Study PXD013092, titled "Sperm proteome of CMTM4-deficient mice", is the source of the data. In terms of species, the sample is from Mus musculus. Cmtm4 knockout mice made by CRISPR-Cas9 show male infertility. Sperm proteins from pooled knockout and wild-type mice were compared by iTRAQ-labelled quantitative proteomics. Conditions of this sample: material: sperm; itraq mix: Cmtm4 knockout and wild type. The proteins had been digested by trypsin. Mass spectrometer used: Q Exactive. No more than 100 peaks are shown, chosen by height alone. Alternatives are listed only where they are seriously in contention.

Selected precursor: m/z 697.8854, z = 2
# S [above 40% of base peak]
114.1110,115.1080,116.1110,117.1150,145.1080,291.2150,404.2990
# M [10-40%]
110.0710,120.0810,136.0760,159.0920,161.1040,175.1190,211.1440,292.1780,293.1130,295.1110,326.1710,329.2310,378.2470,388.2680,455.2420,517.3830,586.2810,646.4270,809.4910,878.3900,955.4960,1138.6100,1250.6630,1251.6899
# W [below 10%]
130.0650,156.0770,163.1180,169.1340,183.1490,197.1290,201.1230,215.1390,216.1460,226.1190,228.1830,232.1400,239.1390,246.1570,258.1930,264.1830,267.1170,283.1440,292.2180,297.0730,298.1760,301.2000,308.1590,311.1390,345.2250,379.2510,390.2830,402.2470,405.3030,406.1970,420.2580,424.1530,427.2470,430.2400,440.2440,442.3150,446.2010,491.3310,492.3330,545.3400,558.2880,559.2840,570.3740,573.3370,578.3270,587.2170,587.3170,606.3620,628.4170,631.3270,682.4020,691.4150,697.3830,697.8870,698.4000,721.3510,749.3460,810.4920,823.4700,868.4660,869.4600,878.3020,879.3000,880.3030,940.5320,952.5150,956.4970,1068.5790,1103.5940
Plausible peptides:
* (+144.10)-FYMYEILK(+144.10) 50%
* (+144.10)-FYMYELLK(+144.10) 50%
The I/L forms fit the peaks equally well.
Annotation (first sequence): 116.1110 -> reporter ion, 291.2150 -> y1, 117.1150 -> reporter ion, 114.1110 -> reporter ion, 115.1080 -> reporter ion, 404.2990 -> y2, 145.1080 -> cleaved tag, 120.0810 -> immonium F, 136.0760 -> immonium Y, 292.1780 -> b1, 455.2420 -> b2, 517.3830 -> y3, 586.2810 -> b3, 878.3900 -> b5, 809.4910 -> y5, 646.4270 -> y4, 940.5320 -> y6, 1103.5940 -> y7, 558.2880 -> a3, 697.8870 -> precursor²⁺, 424.1530 -> internal MYE, 292.2180 -> y1 iso1, 264.1830 -> a1, 749.3460 -> b4, 721.3510 -> a4, 406.1970 -> internal YEI, 405.3030 -> y2 iso1, 628.4170 -> y4-H2O, 427.2470 -> a2, 587.2170 -> internal YMYE, 810.4920 -> y5 iso1